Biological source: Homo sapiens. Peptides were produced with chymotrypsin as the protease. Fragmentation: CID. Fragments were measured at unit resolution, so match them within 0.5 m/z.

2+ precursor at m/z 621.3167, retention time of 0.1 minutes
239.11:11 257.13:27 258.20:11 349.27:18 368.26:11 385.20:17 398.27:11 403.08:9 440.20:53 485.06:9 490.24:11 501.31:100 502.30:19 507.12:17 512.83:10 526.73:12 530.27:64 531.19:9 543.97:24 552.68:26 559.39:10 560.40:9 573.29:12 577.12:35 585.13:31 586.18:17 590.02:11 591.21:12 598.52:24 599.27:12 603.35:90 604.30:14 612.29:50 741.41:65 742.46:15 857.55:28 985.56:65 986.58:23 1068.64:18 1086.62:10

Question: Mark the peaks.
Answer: b9 985.56, b8 857.55, y2 257.13, b10 2+ 543.97, b9 iso1 986.58, b10-H2O 1068.64, y3 385.20, b2 258.20, y3-NH3 368.26, y2-H2O 239.11, b10 1086.62

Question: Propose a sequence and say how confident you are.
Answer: TREENGAVKTH (confidence 0.95)

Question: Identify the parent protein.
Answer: Immunoglobulin mu heavy chain (P0DOX6), residues 383 to 393.

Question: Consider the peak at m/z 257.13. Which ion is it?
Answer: The peak at m/z 257.13 is the ion y2, which here means the last 2 residues (TH), charge 1+.

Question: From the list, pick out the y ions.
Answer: y2 and y3.